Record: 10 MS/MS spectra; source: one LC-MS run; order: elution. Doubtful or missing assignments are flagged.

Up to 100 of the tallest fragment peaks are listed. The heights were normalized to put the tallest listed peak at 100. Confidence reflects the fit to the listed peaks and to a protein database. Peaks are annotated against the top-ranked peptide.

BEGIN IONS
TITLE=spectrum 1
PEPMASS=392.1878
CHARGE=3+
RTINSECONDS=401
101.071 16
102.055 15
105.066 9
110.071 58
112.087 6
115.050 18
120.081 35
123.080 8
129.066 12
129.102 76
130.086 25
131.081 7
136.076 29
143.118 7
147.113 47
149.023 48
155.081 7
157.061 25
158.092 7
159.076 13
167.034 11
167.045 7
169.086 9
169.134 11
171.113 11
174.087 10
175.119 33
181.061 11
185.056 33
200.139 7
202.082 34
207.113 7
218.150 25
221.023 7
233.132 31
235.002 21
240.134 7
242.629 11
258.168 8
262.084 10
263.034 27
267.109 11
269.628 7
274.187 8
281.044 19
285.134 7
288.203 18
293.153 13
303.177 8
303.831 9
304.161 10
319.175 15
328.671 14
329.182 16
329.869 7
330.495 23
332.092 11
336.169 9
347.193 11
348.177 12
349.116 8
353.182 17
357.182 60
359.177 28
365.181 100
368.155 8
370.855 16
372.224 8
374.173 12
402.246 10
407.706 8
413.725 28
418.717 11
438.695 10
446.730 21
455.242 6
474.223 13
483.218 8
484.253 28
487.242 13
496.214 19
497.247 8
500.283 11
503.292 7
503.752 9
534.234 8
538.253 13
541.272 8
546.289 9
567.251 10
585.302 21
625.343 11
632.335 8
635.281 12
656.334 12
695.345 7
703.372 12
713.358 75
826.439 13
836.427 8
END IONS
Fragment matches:
ion	m/z
y1-H2O	129.10
y7	713.36
y7 2+	357.18
imm H	110.07
y1	147.11
b2	202.08
b2-NH3	185.06
y4	484.25
y8 2+	413.73
y2	218.15
y1-NH3	130.09
y5	585.30
p-CH4SO 3+	370.86
y3-H2O	329.18
imm E	102.06
y6 2+	328.67
y9 2+	487.24
y8	826.44
y5 2+	293.15
y6	656.33
y7-H2O 2+	348.18
y4 2+	242.63
b3-NH3	332.09
y3	347.19
a2	174.09
int. THE	368.16
b3	349.12
y7-H2O	695.35
y2-H2O	200.14
y9-CH4SO 2+	455.24
Sequence: SNM[+15.9949]LGATHEAK [99%]
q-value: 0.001
Precursor neutral mass: 1173.542 Da
Order not fixed by the main ion series: S1-N2

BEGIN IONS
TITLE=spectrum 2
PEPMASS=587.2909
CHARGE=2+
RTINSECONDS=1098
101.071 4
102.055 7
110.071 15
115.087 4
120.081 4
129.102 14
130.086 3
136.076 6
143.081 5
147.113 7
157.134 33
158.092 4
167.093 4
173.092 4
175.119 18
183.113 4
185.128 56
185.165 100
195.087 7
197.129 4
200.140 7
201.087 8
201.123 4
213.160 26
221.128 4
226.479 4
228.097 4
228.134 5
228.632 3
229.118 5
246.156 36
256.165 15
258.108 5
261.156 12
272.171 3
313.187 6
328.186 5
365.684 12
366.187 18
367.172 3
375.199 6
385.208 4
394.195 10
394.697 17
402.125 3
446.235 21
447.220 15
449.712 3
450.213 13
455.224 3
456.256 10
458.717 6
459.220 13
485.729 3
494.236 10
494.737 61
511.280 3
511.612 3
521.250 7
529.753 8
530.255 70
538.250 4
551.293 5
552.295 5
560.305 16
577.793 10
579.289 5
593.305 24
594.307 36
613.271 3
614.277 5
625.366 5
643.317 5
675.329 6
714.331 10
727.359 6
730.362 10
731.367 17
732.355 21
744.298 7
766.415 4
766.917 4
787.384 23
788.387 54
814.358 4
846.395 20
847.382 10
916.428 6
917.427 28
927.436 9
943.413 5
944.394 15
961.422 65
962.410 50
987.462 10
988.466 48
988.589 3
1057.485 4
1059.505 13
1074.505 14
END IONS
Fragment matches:
ion	m/z
a2	185.17
y9	961.42
b2	213.16
y7	732.36
y8	846.40
y5	560.31
y9-NH3	944.39
y4	447.22
y10	1074.51
y1-H2O	129.10
y2	261.16
imm E	102.06
y1	147.11
b7	727.36
y6	675.33
y9-H2O	943.41
b6	614.28
b3	328.19
y10-NH3	1057.49
y1-NH3	130.09
int. N[+0.9840]NGD	402.13
Sequence: VLN[+0.9840]NGDLGENK [90%]; or VLNN[+0.9840]GDLGENK [10%]
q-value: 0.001
Precursor neutral mass: 1172.567 Da
Order not fixed by the main ion series: G8-E9

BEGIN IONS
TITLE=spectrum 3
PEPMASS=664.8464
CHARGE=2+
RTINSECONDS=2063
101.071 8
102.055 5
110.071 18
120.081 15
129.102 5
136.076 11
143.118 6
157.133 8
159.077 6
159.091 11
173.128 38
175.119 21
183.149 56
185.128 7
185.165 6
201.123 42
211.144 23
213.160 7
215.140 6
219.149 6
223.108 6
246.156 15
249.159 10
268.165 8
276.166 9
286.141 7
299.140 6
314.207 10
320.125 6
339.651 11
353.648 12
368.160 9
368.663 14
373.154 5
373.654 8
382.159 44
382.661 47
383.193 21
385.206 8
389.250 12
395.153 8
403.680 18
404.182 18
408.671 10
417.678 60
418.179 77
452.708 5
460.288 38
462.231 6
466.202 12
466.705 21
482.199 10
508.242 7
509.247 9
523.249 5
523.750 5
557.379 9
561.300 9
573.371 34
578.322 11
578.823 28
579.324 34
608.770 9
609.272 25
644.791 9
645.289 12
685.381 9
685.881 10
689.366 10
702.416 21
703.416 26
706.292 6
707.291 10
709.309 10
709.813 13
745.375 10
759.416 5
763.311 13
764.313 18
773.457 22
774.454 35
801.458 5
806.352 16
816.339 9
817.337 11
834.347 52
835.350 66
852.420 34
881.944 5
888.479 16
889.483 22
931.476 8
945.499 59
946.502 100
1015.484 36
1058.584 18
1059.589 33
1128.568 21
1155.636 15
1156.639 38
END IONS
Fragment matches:
ion	m/z
b2	201.12
a2	173.13
y8	1015.48
y7	852.42
y1	175.12
y9	1128.57
y2	246.16
imm Y	136.08
b3	314.21
y5	561.30
imm Q	101.07
y8 2+	508.24
y4	462.23
Sequence: TVIYYQVTDAR [90%]
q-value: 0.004
Precursor neutral mass: 1327.678 Da
Order not fixed by the main ion series: T1-V2, Y5-Q6, T8-D9

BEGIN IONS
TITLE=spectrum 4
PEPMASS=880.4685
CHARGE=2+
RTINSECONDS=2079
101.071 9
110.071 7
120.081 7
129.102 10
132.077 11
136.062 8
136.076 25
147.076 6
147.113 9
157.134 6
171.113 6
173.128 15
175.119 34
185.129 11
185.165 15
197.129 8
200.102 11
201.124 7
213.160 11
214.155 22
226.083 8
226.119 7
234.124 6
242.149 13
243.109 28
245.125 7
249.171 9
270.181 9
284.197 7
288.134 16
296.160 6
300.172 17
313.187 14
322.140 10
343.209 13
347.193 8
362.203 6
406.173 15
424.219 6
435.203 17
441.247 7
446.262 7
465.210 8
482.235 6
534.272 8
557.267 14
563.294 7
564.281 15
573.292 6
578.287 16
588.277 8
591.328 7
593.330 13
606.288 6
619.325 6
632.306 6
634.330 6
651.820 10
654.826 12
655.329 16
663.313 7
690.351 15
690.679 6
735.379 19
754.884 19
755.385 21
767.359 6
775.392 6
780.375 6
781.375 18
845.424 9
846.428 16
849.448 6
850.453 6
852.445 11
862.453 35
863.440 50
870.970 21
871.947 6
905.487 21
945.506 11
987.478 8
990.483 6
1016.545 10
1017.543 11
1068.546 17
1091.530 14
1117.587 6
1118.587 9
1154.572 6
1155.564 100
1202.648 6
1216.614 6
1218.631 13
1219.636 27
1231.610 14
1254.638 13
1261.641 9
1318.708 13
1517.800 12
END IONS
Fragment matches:
ion	m/z
y12 isotope	1219.64
a2	214.16
p-NH3 2+	870.97
y8	846.43
b3	313.19
b2	242.15
y12	1218.63
y10 isotope	1017.54
y9	945.51
y10	1016.55
y1-H2O	129.10
a1	101.07
y1	147.11
y11 isotope	1118.59
b4	441.25
y11	1117.59
b4-NH3	424.22
y5-NH3	573.29
b3-NH3	296.16
y7	775.39
y3	362.20
Sequence: QIAQVTTAVAQGDLSQK at M+2 [65%]; or QIAQ[+0.9840]VTTAVAQGDLSQK at M+1 [25%]
Precursor neutral mass: 1758.922 Da (M+2 peak)

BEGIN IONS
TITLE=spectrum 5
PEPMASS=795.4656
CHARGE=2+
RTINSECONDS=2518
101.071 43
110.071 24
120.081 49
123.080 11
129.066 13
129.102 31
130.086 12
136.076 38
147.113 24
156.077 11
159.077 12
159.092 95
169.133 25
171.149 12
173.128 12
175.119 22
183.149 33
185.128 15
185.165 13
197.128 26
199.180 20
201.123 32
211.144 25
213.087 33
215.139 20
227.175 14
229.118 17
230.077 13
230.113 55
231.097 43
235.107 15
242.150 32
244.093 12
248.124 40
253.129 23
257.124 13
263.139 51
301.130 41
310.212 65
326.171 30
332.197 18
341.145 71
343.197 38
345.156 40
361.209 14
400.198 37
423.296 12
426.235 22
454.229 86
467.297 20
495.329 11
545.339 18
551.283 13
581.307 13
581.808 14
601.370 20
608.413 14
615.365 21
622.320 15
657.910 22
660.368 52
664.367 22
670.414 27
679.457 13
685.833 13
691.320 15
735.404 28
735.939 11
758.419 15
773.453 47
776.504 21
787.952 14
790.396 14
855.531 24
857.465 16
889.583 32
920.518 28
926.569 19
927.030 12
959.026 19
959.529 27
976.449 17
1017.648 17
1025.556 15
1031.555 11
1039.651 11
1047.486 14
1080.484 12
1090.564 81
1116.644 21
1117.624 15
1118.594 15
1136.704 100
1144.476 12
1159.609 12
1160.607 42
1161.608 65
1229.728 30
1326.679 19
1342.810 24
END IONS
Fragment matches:
ion	m/z
y11	1136.70
b4	454.23
int. PDQ	341.15
int. PVL	310.21
y2-H2O	230.11
imm Q	101.07
y2-NH3	231.10
y2	248.12
y3-H2O	343.20
a2	183.15
int. LAG	242.15
b3	326.17
b12	1229.73
b9	920.52
b7	735.40
y6	670.41
b2	211.14
y8	855.53
b13	1342.81
b6	664.37
a4	426.24
b11	1116.64
b12 2+	615.37
int. PLAGK	467.30
y9	926.57
int. PDQPLA	622.32
y3	361.21
b5	551.28
int. PVLI	423.30
b14 2+	735.94
y10	1039.65
Sequence: LPDQPLAGKPVLIQT [99%]
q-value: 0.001
Precursor neutral mass: 1588.917 Da
Order not fixed by the main ion series: L1-P2, G8-K9, P10-V11

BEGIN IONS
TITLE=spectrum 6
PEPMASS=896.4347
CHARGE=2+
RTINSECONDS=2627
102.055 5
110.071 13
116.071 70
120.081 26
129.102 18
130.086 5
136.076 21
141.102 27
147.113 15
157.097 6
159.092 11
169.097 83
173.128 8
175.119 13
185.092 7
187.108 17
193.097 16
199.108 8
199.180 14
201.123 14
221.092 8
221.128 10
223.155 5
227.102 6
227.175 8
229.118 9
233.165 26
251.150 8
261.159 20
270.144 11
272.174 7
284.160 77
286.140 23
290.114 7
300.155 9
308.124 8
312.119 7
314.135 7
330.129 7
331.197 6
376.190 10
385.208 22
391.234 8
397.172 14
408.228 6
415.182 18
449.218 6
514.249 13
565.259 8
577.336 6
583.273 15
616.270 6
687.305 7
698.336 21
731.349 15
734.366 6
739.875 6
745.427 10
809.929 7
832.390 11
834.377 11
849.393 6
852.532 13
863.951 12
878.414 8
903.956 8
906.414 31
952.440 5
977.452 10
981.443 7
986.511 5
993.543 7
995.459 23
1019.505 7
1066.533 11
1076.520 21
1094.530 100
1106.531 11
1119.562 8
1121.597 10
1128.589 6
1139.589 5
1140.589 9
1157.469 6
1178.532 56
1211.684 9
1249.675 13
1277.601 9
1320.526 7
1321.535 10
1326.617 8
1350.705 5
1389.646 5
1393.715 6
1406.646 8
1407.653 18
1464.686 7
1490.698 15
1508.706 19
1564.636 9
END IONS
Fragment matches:
ion	m/z
y10	1178.53
b3	286.14
b4	385.21
imm Y	136.08
y12 isotope	1407.65
a2	201.12
b5	514.25
y1	175.12
y11	1277.60
b2	229.12
y12	1406.65
y3-H2O	449.22
y8	952.44
imm E	102.06
Sequence: DLGVEVPEGAIEDYER at M+1 [80%]
Precursor neutral mass: 1790.855 Da (M+1 peak)

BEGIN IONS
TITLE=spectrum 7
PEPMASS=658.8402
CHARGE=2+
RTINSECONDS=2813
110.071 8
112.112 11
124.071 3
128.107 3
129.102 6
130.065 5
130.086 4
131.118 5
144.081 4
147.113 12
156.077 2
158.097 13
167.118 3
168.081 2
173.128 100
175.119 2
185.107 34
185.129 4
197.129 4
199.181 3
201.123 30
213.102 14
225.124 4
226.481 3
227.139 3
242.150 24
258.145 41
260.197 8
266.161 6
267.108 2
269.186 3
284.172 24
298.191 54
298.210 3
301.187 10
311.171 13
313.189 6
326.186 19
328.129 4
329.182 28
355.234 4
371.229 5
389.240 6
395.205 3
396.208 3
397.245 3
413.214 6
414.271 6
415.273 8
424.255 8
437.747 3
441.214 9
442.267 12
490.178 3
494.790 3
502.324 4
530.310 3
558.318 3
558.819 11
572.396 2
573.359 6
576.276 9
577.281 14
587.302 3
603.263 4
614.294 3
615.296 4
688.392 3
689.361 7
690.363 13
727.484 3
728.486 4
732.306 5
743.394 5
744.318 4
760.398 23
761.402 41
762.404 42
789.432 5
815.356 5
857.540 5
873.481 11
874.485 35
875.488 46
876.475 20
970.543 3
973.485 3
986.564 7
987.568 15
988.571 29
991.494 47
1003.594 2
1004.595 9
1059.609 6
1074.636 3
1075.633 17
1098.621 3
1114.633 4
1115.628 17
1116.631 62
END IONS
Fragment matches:
ion	m/z
a2	298.19
y9	991.49
y8	876.48
b2	326.19
y1	147.11
a1	112.11
b3	441.21
y2	260.20
a3	413.21
y1-H2O	129.10
y5	573.36
y3	389.24
y7	789.43
b7	815.36
y3-H2O	371.23
b6	744.32
y4	502.32
y1-NH3	130.09
y9-H2O	973.49
y6	688.39
Sequence: [+26.0157]-IWDSTDALELK [85%]
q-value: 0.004
Precursor neutral mass: 1315.666 Da
Order not fixed by the main ion series: I1-W2

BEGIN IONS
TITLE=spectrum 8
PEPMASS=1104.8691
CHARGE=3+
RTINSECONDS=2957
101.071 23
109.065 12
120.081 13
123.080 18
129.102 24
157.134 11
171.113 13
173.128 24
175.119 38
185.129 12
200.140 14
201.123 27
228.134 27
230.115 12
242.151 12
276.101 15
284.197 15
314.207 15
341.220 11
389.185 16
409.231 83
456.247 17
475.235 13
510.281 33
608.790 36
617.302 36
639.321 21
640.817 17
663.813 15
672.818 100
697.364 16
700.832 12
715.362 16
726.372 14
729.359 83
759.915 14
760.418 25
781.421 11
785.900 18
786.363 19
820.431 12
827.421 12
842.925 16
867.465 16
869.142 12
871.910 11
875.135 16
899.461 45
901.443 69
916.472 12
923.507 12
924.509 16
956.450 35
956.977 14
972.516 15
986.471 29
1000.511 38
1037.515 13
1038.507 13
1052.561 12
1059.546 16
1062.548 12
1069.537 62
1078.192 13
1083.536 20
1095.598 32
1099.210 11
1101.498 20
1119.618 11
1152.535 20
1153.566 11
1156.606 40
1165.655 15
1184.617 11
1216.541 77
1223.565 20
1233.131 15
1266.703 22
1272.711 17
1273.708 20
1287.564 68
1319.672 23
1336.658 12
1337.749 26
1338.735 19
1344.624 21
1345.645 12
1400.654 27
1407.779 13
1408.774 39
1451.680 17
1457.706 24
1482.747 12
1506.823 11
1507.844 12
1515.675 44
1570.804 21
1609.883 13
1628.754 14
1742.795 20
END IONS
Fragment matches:
ion	m/z
b12 2+	672.82
b13 2+	729.36
y3	409.23
y10	1216.54
y11	1287.56
b16 2+	899.46
y13	1515.68
y1	175.12
b11 2+	608.79
y4	510.28
y8	986.47
int. LN	228.13
y12	1400.65
b2	201.12
b13	1457.71
a2	173.13
imm Q	101.07
y5	639.32
b14	1570.80
b12	1344.62
y10-CH4SO	1152.54
p-CH4SO 3+	1083.54
y15	1742.80
y9	1101.50
y11-CH4SO	1223.57
y6	786.36
b14 2+	785.90
y13-CH4SO	1451.68
int. LNLD	456.25
b15 2+	842.93
b3	314.21
b12-H2O 2+	663.81
b17 2+	956.98
y14	1628.75
int. LN-CO	200.14
int. IA	185.13
y12-CH4SO	1336.66
y12 2+	700.83
int. QL	242.15
int. LLN	341.22
y15 2+	871.91
int. IA-CO	157.13
Sequence: SLIAGHM[+31.9898]TEIMQLLNLDLADDSLM[+15.9949]ETPHR [45%]; or SLIAGHMTEIM[+31.9898]QLLNLDLADDSLM[+15.9949]ETPHR [40%]
Precursor neutral mass: 3311.585 Da

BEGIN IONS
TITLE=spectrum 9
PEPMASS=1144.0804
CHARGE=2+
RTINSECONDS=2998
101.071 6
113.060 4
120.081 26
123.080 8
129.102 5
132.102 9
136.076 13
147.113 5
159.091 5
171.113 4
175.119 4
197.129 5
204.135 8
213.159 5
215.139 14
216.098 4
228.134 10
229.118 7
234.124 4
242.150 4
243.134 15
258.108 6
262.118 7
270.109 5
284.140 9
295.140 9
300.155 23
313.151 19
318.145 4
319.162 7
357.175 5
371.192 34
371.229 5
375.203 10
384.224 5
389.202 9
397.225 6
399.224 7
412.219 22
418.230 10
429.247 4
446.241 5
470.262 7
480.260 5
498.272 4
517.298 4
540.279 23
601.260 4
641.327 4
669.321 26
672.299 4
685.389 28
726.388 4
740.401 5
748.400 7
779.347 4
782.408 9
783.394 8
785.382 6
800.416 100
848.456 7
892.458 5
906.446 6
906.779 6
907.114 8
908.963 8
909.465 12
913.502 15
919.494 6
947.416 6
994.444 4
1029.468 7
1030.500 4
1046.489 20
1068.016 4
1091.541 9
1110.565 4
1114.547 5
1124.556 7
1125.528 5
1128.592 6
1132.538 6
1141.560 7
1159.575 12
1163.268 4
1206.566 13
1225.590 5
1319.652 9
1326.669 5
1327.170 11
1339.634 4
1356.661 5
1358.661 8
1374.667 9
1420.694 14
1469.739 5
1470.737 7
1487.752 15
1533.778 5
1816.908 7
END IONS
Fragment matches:
ion	m/z
int. EAVA	371.19
y7	685.39
b3	300.16
y14	1420.69
y12	1206.57
imm Y	136.08
y17 2+ isotope	909.47
y4	418.23
y13	1319.65
y11	1091.54
y17 2+	908.96
y2	204.14
y3	319.16
b2	229.12
y8	848.46
y17	1816.91
b5	470.26
b4	399.22
y9	919.49
int. PWL	397.23
y15	1533.78
imm W	159.09
y1	147.11
y1-H2O	129.10
a4	371.23
int. AVA	242.15
y5	517.30
int. PWLTID	726.39
int. PWLT	498.27
Sequence: VEAVAPWLTIDGDAYPAVVDGK at M+1 [90%]
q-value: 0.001
Precursor neutral mass: 2286.146 Da (M+1 peak)
Order not fixed by the main ion series: V1-E2, P6-W7, G12-D13, P16-A17

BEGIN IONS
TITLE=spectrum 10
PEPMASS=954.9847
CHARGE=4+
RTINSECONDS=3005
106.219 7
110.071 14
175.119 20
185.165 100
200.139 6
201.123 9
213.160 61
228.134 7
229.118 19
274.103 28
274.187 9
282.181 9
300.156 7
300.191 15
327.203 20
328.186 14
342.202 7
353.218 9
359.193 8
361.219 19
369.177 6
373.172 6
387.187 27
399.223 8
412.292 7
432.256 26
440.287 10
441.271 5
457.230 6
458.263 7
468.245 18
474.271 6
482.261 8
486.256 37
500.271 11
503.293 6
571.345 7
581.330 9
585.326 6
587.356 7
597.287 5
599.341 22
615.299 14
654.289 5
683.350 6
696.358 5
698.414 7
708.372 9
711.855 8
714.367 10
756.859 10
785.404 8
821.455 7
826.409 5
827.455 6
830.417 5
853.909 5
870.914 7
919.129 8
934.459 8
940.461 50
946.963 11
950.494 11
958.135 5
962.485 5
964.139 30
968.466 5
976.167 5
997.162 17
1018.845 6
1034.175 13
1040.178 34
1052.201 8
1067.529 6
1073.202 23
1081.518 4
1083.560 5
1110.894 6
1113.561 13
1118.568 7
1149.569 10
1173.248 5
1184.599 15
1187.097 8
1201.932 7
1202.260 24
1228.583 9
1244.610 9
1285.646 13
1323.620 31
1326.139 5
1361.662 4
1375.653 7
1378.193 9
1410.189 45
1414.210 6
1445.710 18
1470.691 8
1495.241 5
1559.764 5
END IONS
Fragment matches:
ion	m/z
a2	185.17
b2	213.16
y26 3+	940.46
y26 2+	1410.19
b5	486.26
y29 3+	1040.18
y27 3+	964.14
int. SAD	274.10
int. SADL	387.19
y34 3+ isotope	1202.26
y30 3+	1073.20
b6	599.34
y1	175.12
int. DL	229.12
y27 2+	1445.71
b5-H2O	468.25
y28 3+	997.16
y10	1184.60
b3	300.19
imm H	110.07
int. DLV	328.19
y9	1113.56
y11	1285.65
y8	950.49
int. DL-CO	201.12
b4-H2O	353.22
y26-CH4SO 2+	1378.19
b6-H2O	581.33
y23 2+	1244.61
y6	708.37
b3-H2O	282.18
int. ADLV	399.22
y12 2+	711.86
y22 2+	1187.10
b7	698.41
int. ADL	300.16
a5	458.26
a6	571.35
y7	821.46
y34 3+	1201.93
int. LVE	342.20
b8	827.46
y31 3+	1110.89
int. VSAD	373.17
int. DLVE	457.23
y28 2+	1495.24
int. LVEV	441.27
y24 2+	1326.14
y29 2+	1559.76
y25 2+	1361.66
Sequence: LVSADLVEVAPAYDHAEITAVAASHTAYELTTIM[+15.9949]AR at M+1 [99%]
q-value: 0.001
Precursor neutral mass: 3815.910 Da (M+1 peak)
Order not fixed by the main ion series: L1-V2, A4-D5, H15-S24, T31-A35

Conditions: The enzyme used for digestion was trypsin. Acquisition: HCD on Orbitrap Exploris 480.